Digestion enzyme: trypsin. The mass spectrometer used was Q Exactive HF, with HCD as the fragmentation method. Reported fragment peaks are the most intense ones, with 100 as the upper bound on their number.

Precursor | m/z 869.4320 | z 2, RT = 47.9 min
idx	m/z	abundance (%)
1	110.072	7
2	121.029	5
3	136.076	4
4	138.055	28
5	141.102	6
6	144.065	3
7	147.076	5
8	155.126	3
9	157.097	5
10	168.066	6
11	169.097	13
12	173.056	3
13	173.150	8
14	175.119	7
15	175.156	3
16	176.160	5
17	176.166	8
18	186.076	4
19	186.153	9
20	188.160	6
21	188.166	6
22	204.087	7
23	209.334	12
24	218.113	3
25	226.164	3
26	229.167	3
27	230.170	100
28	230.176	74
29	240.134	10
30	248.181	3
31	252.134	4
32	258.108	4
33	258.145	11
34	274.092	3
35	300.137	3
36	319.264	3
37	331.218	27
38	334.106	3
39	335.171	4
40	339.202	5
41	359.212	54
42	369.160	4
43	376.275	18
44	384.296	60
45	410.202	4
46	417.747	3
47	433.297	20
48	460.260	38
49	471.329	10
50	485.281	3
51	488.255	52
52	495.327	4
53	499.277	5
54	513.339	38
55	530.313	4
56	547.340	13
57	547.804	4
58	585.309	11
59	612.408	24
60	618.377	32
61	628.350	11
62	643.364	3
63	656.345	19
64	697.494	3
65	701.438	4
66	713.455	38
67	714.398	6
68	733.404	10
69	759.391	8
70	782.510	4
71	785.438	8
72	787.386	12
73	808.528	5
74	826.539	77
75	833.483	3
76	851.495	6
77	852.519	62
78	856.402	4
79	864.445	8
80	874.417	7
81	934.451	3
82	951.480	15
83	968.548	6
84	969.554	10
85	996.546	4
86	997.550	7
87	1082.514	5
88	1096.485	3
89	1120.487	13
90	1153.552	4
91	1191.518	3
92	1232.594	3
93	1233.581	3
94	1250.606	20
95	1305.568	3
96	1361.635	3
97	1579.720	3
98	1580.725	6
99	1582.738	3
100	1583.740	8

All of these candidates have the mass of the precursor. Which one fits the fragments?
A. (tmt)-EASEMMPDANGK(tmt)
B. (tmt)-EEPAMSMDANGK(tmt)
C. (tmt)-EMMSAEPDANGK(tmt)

Answer: B

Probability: 99%
Peak assignments:
tag ion: 230.170
b(1): 359.212
b(2): 488.255
a(2): 460.260
y(4): 618.377
a(1): 331.218
y(2): 433.297
y(10): 1250.606
b(4): 656.345
y(1): 376.275
y(7): 951.480
b(8): 1120.487
y(3): 547.340
b(5): 787.386
a(4): 628.350
b(3): 585.309
y(5): 733.404
y(6): 864.445
a(5): 759.391
b(6): 874.417
y(8): 1082.514
y(9): 1153.552
b(6)-H2O: 856.402
y(3)-NH3: 530.313
b(9): 1191.518
b(10): 1305.568
y(11)-H2O: 1361.635
internal PAM: 300.137
internal SMD: 334.106
y(7)-NH3: 934.451
y(10)-NH3: 1233.581
y(10)-H2O: 1232.594